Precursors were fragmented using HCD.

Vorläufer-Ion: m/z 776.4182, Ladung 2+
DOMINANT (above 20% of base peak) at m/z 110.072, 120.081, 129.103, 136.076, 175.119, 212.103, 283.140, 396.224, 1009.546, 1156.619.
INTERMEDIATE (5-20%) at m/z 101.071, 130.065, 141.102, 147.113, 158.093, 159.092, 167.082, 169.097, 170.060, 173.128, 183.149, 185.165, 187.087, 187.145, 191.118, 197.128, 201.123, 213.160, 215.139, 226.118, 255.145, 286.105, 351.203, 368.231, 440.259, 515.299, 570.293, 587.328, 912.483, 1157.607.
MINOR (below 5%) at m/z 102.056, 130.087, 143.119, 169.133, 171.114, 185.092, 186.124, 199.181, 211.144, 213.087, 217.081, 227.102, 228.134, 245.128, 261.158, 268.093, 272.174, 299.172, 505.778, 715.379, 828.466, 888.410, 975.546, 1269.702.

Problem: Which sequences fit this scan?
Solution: PNALFPPVEFPAPR (confident, 99%)

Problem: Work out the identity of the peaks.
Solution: 1009.546 = y9+; 283.140 = b3+; 120.081 = F immonium; 212.103 = b2+; 1156.619 = y10+; 175.119 = y1+; 396.224 = b4+; 368.231 = a4+; 587.328 = y5+; 912.483 = y8+; 440.259 = y4+; 570.293 = y5-NH3+; 255.145 = a3+; 141.102 = int(PA-CO); 169.097 = int(PA); 197.128 = int(PV); 158.093 = y1-NH3+; 1269.702 = y11+; 102.056 = E immonium; 169.133 = int(PV-CO); 272.174 = y2+; 261.158 = int(LF); 299.172 = int(NAL); 245.128 = int(FP)